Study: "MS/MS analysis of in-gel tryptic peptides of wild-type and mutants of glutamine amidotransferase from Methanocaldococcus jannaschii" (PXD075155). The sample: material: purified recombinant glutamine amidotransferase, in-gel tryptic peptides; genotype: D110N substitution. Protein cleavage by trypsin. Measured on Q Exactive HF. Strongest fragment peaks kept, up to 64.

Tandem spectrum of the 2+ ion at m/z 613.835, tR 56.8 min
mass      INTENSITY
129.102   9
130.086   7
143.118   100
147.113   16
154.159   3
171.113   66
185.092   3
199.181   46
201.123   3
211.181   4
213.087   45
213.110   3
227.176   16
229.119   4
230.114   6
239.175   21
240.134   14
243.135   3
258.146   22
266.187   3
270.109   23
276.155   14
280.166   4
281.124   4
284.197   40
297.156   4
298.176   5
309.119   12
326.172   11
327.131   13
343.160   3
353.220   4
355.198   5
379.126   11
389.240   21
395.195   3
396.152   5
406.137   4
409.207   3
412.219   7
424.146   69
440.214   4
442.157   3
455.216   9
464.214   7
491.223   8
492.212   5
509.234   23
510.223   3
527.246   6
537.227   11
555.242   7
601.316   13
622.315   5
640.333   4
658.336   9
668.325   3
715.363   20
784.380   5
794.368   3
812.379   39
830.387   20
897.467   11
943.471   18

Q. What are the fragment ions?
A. 147.11: y1, 276.16: y2, 389.24: y3, 601.32: y5, 658.34: y6, 715.36: y7, 830.39: y8, 943.47: y9, 171.11: b2, 284.20: b3, 129.10: y1-H2O, 130.09: y1-NH3, 258.15: y2-H2O, 640.33: y6-H2O, 812.38: y8-H2O, 266.19: b3-H2O, 143.12: a2, 185.09: int. PD-CO, 199.18: int. II-CO, 201.12: int. LS(fo)-CO, 213.09: int. PD, 227.18: int. II, 229.12: int. LS(fo), 243.14: int. IE, 270.11: int. GPD, 326.17: int. PDI, 327.13: int. S(fo)GGP, 343.16: int. LS(fo)GG, 455.22: int. PDIE

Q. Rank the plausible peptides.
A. GIILS(fo)GGPDIEK 0.90

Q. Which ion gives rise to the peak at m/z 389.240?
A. m/z 389.240 is due to y3, that is, the last 3 residues (IEK), charge 1+.